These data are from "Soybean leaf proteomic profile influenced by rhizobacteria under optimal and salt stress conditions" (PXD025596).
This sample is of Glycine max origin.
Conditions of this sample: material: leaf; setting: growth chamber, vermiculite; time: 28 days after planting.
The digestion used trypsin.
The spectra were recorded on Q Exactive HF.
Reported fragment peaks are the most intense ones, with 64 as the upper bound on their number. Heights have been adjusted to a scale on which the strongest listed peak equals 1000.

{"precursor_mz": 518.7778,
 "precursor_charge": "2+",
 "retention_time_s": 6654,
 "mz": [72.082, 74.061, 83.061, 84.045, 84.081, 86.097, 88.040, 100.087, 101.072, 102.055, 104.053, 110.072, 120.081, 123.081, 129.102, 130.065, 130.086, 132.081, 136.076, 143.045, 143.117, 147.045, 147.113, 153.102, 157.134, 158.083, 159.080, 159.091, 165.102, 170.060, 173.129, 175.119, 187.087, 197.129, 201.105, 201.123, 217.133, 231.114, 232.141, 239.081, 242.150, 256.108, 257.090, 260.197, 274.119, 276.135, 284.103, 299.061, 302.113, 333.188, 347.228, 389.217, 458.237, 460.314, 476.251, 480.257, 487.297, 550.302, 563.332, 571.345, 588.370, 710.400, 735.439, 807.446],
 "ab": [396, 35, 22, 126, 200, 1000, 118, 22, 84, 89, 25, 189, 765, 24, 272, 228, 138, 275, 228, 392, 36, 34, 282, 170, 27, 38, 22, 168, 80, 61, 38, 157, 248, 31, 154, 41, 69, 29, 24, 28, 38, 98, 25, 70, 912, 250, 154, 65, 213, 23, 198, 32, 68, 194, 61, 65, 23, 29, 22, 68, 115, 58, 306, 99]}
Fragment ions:
84.045 imm. Q-NH3
84.081 imm. K-NH3
86.097 imm. L/I
88.040 a1
101.072 imm. Q
120.081 imm. F
129.102 y1-H2O
130.086 y1-NH3
147.113 y1
159.091 imm. W
173.129 int. LS-CO
201.123 int. LS
242.150 int. QL
260.197 y2
274.119 a2
276.135 int. FQ
284.103 b2-H2O
302.113 b2
347.228 y3
389.217 int. FQL
460.314 y4
476.251 int. FQLS
571.345 y5-NH3
588.370 y5
735.439 y6
Assignment: DWFQLSLK
Match confidence: 0.99
Modified residues: none; Elemental formula: C50H73N11O13; Calculated mass: 1035.5389 Da; Share of listed intensity explained: 61%; Measured neutral mass: 1035.541 Da